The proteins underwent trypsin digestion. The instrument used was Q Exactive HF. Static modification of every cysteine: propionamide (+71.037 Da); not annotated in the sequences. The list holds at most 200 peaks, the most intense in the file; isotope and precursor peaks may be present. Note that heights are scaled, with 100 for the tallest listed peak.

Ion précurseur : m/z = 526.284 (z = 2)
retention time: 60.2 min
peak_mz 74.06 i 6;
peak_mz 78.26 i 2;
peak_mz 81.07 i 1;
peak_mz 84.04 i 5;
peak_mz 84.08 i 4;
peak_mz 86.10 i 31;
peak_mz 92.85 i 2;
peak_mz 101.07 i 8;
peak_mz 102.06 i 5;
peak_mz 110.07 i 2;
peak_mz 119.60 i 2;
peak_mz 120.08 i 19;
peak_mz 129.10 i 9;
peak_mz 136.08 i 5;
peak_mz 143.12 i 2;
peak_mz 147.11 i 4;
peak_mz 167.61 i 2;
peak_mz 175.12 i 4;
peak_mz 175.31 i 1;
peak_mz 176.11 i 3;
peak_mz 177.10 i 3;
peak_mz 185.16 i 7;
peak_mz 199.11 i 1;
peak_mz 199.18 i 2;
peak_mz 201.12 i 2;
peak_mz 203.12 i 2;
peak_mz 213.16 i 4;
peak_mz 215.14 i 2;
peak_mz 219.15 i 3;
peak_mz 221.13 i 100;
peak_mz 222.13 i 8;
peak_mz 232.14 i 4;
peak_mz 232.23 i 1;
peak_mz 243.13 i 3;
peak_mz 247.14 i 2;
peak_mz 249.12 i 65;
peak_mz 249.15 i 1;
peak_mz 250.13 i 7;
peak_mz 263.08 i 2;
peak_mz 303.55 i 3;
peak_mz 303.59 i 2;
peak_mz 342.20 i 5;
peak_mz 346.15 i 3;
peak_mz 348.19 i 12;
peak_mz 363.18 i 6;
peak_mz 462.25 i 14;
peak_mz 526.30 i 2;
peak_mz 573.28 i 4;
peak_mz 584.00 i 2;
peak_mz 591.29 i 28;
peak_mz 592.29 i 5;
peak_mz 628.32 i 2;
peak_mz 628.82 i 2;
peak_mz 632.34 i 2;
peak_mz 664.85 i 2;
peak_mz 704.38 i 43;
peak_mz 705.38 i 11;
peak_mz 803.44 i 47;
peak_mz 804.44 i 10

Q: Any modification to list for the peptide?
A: None.

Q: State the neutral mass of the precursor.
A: A neutral mass of 1050.553 Da follows from (m/z − 1.00728) × 2.

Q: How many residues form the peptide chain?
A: Its length is 9 residues.

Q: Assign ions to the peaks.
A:
| m/z | ion |
|---|---|
| 74.06 | a1 |
| 84.04 | immonium E-H2O |
| 86.10 | immonium L/I |
| 102.06 | immonium E |
| 120.08 | immonium F |
| 175.12 | y1 |
| 185.16 | VL-CO internal |
| 213.16 | VL internal |
| 215.14 | LE-CO internal |
| 219.15 | FV-CO internal |
| 221.13 | a2 |
| 222.13 | a2 isotope |
| 232.14 | y2 |
| 243.13 | LE internal |
| 247.14 | FV internal |
| 249.12 | b2 |
| 250.13 | b2 isotope |
| 342.20 | VLE internal |
| 346.15 | y3-NH3 |
| 348.19 | b3 |
| 363.18 | y3 |
| 462.25 | y4 |
| 573.28 | y5-H2O |
| 591.29 | y5 |
| 592.29 | y5 isotope |
| 704.38 | y6 |
| 705.38 | y6 isotope |
| 803.44 | y7 |
| 804.44 | y7 isotope |

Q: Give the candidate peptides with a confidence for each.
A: TFVLEVMGR (99%)

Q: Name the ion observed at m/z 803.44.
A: That's y7 at m/z 803.44, in other words the last 7 residues (VLEVMGR), charge 1+.

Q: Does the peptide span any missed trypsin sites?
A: None.

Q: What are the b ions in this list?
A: b2 and b3.

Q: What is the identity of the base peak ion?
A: m/z 221.13 is a2: the first 2 residues (TF), charge 1+, minus CO.